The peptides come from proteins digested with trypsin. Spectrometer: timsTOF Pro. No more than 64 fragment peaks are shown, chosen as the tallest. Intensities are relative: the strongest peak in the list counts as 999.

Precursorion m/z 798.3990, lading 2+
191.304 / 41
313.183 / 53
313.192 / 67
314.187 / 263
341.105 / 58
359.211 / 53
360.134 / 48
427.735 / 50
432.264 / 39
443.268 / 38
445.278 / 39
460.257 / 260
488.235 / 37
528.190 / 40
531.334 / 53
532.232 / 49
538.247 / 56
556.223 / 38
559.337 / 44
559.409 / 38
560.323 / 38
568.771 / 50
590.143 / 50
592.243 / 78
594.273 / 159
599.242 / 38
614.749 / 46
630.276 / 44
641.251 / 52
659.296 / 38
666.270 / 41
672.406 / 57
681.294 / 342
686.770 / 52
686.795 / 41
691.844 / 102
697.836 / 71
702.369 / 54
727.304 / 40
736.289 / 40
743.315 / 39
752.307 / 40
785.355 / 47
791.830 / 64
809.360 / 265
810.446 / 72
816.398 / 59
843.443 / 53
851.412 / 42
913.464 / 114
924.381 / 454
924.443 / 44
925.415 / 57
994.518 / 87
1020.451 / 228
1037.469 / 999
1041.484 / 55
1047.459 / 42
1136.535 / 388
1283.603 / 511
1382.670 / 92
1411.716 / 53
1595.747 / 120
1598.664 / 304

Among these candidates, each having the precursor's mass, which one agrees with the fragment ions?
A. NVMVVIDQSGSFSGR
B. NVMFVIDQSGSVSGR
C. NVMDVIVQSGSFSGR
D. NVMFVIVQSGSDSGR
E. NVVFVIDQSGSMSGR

Answer: E

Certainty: very strong, 99%
Fragment annotation: 313.183 = b3 | 445.278 = int(VVFV) | 460.257 = b4 | 568.771 = y11++ | 594.273 = y6 | 672.406 = b6 | 681.294 = y7 | 691.844 = y13++ | 809.360 = y8 | 924.381 = y9 | 1020.451 = y10-NH3 | 1037.469 = y10 | 1136.535 = y11 | 1283.603 = y12 | 1382.670 = y13